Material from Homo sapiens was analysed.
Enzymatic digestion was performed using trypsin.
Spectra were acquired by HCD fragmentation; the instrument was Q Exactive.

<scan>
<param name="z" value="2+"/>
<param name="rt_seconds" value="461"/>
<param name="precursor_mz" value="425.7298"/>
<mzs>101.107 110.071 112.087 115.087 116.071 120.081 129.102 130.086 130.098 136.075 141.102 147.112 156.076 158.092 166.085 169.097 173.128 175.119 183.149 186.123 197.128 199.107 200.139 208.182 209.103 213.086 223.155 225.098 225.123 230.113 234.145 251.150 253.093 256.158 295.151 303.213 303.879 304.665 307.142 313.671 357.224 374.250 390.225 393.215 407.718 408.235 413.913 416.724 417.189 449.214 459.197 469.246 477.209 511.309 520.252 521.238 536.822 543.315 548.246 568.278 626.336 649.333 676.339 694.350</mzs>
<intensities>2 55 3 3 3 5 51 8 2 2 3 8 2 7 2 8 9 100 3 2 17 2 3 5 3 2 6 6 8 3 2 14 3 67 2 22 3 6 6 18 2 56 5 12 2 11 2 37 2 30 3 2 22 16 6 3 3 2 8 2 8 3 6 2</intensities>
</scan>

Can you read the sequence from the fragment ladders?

The precursor at m/z 425.7298 with charge 2+ has a neutral mass of 849.445 Da.

y series from the C-terminal end, starting value H2O + H+ (19.018):
y1 175.119: +156.101 = R
y2 303.213: +128.094 = K
y3 374.250: +71.037 = A
y4 511.309: +137.059 = H
y5 626.336: +115.027 = D
Gap between the last y ion and the whole peptide (MH+): 224.12 = a gap (residues unknown)

b series (read from the N-terminus; start 1.007, a proton):
b ion 225.123: +224.116 = a gap (residues unknown)
b ion 477.209: +252.086 = a gap that may be D + H (this step gives no order)
b ion 548.246: +71.037 = A
b ion 676.339: +128.093 = K
Remainder from the last b ion to MH+ minus water: 156.10 = R

Together the steps give <224.116>DHAKR, with each open stretch written as its mass.

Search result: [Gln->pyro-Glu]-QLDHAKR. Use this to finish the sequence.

[Gln->pyro-Glu]-QL accounts for the 224.116 gap (calc. 224.116).
Whole peptide: calculated 849.446 Da, measured 849.445.

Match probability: 99%
Fragment assignments:
| m/z | ion |
|---|---|
| 101.107 | immonium K |
| 110.071 | immonium H |
| 112.087 | immonium R-17 |
| 158.092 | y1-17 |
| 175.119 | y1 |
| 197.128 | a2 |
| 200.139 | int AK |
| 209.103 | int HA |
| 225.098 | int DH-28 |
| 225.123 | b2 |
| 253.093 | int DH |
| 256.158 | y4^2 |
| 303.213 | y2 |
| 304.665 | y5-18^2 |
| 313.671 | y5^2 |
| 357.224 | y3-17 |
| 374.250 | y3 |
| 416.724 | p-18^2 |
| 449.214 | a4 |
| 459.197 | b4-18 |
| 477.209 | b4 |
| 511.309 | y4 |
| 520.252 | a5 |
| 548.246 | b5 |
| 626.336 | y5 |
| 676.339 | b6 |